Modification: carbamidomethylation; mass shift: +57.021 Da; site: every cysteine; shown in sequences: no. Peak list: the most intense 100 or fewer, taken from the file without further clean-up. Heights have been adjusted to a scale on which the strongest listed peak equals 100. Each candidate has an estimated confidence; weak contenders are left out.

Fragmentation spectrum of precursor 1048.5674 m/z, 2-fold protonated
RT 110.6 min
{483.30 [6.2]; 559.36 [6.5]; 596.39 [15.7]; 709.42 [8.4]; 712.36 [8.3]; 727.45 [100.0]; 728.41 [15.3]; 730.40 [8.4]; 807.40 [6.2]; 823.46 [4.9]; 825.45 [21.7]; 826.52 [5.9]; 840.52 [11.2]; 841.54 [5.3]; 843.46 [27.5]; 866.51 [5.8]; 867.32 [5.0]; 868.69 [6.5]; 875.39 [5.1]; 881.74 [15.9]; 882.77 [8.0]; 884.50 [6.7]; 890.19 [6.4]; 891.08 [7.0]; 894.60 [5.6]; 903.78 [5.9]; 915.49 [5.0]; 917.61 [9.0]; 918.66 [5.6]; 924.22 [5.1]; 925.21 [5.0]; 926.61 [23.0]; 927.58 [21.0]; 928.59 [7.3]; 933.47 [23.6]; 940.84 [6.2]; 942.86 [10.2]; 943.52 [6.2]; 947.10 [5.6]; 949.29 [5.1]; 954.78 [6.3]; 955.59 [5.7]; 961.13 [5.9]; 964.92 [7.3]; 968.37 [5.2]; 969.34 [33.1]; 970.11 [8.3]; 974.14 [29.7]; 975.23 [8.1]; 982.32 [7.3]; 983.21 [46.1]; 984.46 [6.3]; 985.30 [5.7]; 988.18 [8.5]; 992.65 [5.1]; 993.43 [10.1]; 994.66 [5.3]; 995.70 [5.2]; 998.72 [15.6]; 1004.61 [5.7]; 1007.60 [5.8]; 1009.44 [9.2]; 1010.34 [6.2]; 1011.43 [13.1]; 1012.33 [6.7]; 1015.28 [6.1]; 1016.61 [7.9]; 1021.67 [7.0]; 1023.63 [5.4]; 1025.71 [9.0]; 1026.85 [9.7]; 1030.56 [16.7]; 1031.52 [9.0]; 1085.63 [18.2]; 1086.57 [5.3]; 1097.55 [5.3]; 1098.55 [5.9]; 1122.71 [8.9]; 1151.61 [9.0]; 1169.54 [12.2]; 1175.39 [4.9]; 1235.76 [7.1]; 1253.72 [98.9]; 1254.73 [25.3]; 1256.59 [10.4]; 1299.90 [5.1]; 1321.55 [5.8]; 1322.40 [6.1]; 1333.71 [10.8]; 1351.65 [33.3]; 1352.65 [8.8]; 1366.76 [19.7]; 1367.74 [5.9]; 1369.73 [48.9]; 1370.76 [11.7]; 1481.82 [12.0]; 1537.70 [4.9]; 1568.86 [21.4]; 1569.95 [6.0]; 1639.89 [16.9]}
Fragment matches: 559.36 -> y5, 727.45 -> y7, 840.52 -> y8, 927.58 -> y9, 998.72 -> y10, 1085.63 -> y11, 1253.72 -> y13, 1366.76 -> y14, 1481.82 -> y15, 1568.86 -> y16, 1639.89 -> y17, 884.50 -> y18++, 969.34 -> y20++, 730.40 -> b8, 843.46 -> b9, 1011.43 -> b11, 1098.55 -> b12, 1169.54 -> b13, 1256.59 -> b14, 1369.73 -> b15, 1537.70 -> b17, 926.61 -> b20++, 983.21 -> b21++, 709.42 -> y7-H2O, 823.46 -> y8-NH3, 1235.76 -> y13-H2O, 712.36 -> b8-H2O, 825.45 -> b9-H2O, 993.43 -> b11-H2O, 1151.61 -> b13-H2O, 1351.65 -> b15-H2O, 728.41 -> y7 isotope, 841.54 -> y8 isotope, 928.59 -> y9 isotope, 1012.33 -> b11 isotope, 1086.57 -> y11 isotope, 1254.73 -> y13 isotope, 1367.74 -> y14 isotope, 1370.76 -> b15 isotope, 1569.95 -> y16 isotope
Best match: SAGLQASDLPASASLPAKADLL 99%
Mods: none | Monoisotopic mass: 2095.1161 Da | Mass error: +2.0 ppm | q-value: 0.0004 | Protein match: Amino acid transporter heavy chain SLC3A2 (SLC3A2, P08195) | Residues: 575-596 | Neutral mass: 2095.120 Da | Order taken from the database: S1-A2, G3-L4, P10-A11, P16-A17, K18-D20

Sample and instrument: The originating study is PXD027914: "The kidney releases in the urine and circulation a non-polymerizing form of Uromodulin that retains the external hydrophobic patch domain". Source organism: Homo sapiens. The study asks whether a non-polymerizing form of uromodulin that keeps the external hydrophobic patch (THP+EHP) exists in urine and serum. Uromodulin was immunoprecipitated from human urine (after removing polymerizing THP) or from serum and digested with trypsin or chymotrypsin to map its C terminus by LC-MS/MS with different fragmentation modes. Sample details: method: Orbitrap Fusion Lumos, chymotrypsin digest, CID. Digestion of the proteins employed chymotrypsin. Fragmentation = CID. Fragment masses are of low resolution, good to about 0.5 m/z.